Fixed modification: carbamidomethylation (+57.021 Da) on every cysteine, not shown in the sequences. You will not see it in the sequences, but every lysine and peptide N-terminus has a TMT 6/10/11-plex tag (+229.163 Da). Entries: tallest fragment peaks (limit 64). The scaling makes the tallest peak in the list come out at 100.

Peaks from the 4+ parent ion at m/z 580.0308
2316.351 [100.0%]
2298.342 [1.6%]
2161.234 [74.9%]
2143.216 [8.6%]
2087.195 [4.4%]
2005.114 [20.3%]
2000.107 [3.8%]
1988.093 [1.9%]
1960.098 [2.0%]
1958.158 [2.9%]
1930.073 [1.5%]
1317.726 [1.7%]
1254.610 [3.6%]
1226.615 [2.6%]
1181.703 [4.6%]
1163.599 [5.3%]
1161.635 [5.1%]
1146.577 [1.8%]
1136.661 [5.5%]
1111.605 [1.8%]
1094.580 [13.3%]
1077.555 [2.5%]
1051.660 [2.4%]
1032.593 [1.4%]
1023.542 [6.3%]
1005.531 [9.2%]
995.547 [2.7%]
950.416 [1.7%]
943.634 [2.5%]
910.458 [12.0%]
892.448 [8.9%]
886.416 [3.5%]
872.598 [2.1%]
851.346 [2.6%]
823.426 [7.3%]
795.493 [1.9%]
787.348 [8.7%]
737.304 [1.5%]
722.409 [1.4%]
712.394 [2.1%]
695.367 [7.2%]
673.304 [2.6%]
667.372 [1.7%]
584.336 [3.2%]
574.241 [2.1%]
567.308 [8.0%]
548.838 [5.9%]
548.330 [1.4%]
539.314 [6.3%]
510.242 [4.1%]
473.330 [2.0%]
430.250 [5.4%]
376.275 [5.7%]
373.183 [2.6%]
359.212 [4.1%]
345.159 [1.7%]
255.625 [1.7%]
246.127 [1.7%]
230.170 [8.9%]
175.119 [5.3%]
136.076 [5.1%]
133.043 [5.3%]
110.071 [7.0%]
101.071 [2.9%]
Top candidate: EAHQQSLACIVNYHM(ox)DR
Match confidence: 99%
Modifications: oxidation on M15 | Monoisotopic mass: 2316.0942 Da | Bond coverage: 14 of 16 | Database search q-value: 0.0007 | Protein: Nectin-1 (NECTIN1, Q15223) | Neutral mass: 2316.094 Da | Residues the ladder does not order: H14-D16
Annotated peaks:
2316.351 [100.0%] "?"
2298.342 [1.6%] "?"
2161.234 [74.9%] "?"
2143.216 [8.6%] "?"
2087.195 [4.4%] "?"
2005.114 [20.3%] "?"
2000.107 [3.8%] "?"
1988.093 [1.9%] "?"
1960.098 [2.0%] "?"
1958.158 [2.9%] "?"
1930.073 [1.5%] "?"
1317.726 [1.7%] "?"
1254.610 [3.6%] "b9"
1226.615 [2.6%] "a9"
1181.703 [4.6%] "?"
1163.599 [5.3%] "?"
1161.635 [5.1%] "?"
1146.577 [1.8%] "?"
1136.661 [5.5%] "?"
1111.605 [1.8%] "?"
1094.580 [13.3%] "b8"
1077.555 [2.5%] "b8-17"
1051.660 [2.4%] "?"
1032.593 [1.4%] "?"
1023.542 [6.3%] "b7"
1005.531 [9.2%] "b7-18"
995.547 [2.7%] "a7"
950.416 [1.7%] "y7"
943.634 [2.5%] "?"
910.458 [12.0%] "b6"
892.448 [8.9%] "b6-18"
886.416 [3.5%] "y7-64"
872.598 [2.1%] "?"
851.346 [2.6%] "y6"
823.426 [7.3%] "b5"
795.493 [1.9%] "?"
787.348 [8.7%] "y6-64"
737.304 [1.5%] "y5"
722.409 [1.4%] "?"
712.394 [2.1%] "?"
695.367 [7.2%] "b4"
673.304 [2.6%] "y5-64"
667.372 [1.7%] "a4"
584.336 [3.2%] "?"
574.241 [2.1%] "y4"
567.308 [8.0%] "b3"
548.838 [5.9%] "?"
548.330 [1.4%] "?"
539.314 [6.3%] "a3"
510.242 [4.1%] "y4-64"
473.330 [2.0%] "?"
430.250 [5.4%] "b2"
376.275 [5.7%] "?"
373.183 [2.6%] "y3-64"
359.212 [4.1%] "b1"
345.159 [1.7%] "int LAC"
255.625 [1.7%] "?"
246.127 [1.7%] "?"
230.170 [8.9%] "intact tag"
175.119 [5.3%] "y1"
136.076 [5.1%] "Imm-Y"
133.043 [5.3%] "Imm-C(cam)"
110.071 [7.0%] "Imm-H"
101.071 [2.9%] "Imm-Q"

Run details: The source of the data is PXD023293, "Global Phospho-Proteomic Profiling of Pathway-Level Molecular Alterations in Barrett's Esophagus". Derived from Homo sapiens. Experimental condition: material: esophageal biopsy; multiplexed: Barrett's esophagus, paired adjacent normal and non-Barrett's control biopsies. The proteins underwent trypsin digestion. Acquisition instrument: Q Exactive HF-X. Multiply charged fragments may be listed at their singly charged m/z, since the data were charge-deconvoluted.